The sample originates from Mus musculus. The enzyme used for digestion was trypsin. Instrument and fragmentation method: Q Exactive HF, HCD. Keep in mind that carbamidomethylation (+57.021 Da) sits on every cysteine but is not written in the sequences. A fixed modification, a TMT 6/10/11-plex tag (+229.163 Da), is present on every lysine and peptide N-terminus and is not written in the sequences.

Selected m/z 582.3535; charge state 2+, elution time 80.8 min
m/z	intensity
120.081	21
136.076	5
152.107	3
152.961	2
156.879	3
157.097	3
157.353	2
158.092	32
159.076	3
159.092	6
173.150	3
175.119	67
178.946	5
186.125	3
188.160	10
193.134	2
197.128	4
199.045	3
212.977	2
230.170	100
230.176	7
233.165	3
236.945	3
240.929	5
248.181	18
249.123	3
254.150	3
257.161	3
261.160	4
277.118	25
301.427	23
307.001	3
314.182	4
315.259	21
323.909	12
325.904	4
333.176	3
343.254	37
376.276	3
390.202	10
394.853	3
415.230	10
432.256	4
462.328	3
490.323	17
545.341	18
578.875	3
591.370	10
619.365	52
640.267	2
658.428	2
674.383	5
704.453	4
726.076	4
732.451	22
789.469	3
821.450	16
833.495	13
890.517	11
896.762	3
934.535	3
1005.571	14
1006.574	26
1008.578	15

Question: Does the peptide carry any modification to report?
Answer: Nope.

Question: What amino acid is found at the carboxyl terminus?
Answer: Arginine, i.e. R.

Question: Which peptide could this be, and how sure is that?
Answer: {"LFELTGVR": "99%"}

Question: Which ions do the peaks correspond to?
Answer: imm. F = 120.081, internal-GV = 157.097, y1-NH3 = 158.092, internal-TG = 159.076, y1 = 175.119, intact tag = 230.170, internal-FE-CO = 249.123, y2-NH3 = 257.161, internal-FE = 277.118, y3-NH3 = 314.182, a1 = 315.259, b1 = 343.254, internal-FEL = 390.202, y4-NH3 = 415.230, y4 = 432.256, a2 = 462.328, b2 = 490.323, y5 = 545.341, a3 = 591.370, b3 = 619.365, y6 = 674.383, a4 = 704.453, b4 = 732.451, y7 = 821.450, b5 = 833.495, b6 = 890.517